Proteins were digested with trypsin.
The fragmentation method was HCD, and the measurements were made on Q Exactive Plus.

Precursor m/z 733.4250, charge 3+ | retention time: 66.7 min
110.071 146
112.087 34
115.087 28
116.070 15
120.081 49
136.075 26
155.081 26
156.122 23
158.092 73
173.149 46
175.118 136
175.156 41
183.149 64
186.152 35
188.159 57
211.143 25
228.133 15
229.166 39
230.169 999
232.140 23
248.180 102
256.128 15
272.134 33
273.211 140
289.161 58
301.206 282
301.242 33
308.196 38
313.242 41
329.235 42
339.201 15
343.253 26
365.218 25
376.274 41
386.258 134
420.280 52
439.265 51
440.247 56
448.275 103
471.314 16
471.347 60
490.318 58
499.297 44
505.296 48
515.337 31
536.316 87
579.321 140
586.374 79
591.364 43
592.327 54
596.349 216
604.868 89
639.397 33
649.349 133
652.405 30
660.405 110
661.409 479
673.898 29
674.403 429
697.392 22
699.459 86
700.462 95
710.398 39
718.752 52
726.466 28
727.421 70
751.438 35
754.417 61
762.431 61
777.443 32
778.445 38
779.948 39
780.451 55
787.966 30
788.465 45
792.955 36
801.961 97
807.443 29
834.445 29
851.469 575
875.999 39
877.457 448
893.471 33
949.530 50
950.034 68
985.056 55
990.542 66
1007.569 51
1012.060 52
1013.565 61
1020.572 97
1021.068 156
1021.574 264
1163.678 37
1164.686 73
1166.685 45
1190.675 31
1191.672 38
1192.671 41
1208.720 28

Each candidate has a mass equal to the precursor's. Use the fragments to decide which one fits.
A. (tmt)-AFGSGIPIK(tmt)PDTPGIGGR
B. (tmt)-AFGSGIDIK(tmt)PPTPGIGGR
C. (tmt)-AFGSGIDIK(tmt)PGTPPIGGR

The answer is C. Ion matches (b and y): 11 for A, 19 for B and 24 for C.

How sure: 99%
Ion assignments:
y1	175.118
y2	232.140
y3	289.161
y5	499.297
y6	596.349
y7	697.392
y8	754.417
y9	851.469
y10	1208.720
y10^2	604.868
y11^2	661.409
y16^2	875.999
y17^2	949.530
b1	301.206
b2	448.275
b3	505.296
b4	592.327
b5	649.349
b6	762.431
b7	877.457
b8	990.542
b9^2	674.403
b11^2	751.438
b12^2	801.961
y1-NH3	158.092
y3-NH3	272.134
y6-NH3	579.321
y9-NH3	834.445
y11-H2O^2	652.405
b12-H2O^2	792.955
a1	273.211
a2	420.280
precursor-H2O^3	727.421
internal PG	155.081
internal PI-CO	183.149
internal PI	211.143
internal IGG	228.133
internal PGT	256.128
internal PPI	308.196
internal PPIG	365.218
internal IK(tmt)	471.347
internal DIK(tmt)	586.374
internal IDIK(tmt)	699.459
imm R-NH3	112.087
imm F	120.081
whole tag	230.169
y17^2 isotope	950.034